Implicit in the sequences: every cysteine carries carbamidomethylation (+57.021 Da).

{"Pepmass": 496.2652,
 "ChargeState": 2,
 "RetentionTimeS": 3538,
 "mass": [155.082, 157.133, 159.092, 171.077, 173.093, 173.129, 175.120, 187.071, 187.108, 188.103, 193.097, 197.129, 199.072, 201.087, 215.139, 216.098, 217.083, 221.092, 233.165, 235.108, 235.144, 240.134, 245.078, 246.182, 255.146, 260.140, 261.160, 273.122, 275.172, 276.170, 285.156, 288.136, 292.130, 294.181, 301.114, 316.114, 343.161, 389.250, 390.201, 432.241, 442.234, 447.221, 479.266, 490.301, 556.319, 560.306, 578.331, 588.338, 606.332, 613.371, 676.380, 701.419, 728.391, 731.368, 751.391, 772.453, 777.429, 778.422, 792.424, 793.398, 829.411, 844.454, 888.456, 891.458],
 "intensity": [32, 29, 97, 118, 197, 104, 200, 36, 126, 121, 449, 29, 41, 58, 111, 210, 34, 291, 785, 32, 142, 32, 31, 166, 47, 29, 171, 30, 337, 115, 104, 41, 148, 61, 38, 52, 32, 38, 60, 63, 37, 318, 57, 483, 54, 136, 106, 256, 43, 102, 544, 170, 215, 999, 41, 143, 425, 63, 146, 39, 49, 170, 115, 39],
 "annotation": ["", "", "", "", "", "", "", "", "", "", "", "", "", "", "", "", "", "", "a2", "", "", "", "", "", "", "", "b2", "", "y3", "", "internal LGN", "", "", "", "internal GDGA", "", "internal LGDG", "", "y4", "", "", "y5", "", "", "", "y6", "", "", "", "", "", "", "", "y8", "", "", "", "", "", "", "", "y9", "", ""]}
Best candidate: FLGNLGDGAK
Est. probability: 0.99
PTMs: none
Theoretical neutral mass: 990.5134 Da
Matched intensity: 33%
Backbone bonds with an ion: 6 of 9
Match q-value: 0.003
From protein: Gamma carbonic anhydrase family protein (THAPSDRAFT_31046, B8BQV4)
Location: 147-156
Precursor neutral mass: 990.516 Da
Order not shown by the fragments: G3-N4, G8-K10

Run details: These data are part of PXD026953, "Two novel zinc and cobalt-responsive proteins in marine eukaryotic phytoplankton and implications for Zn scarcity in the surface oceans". The sample: organism: Thalassiosira pseudonana; strain: CCMP1335; material: whole cells; treatment: cobalt added (no zinc); time: log phase; medium: EDTA-buffered trace metal seawater medium. Digestion of the proteins employed trypsin. Analysis was carried out on Q Exactive.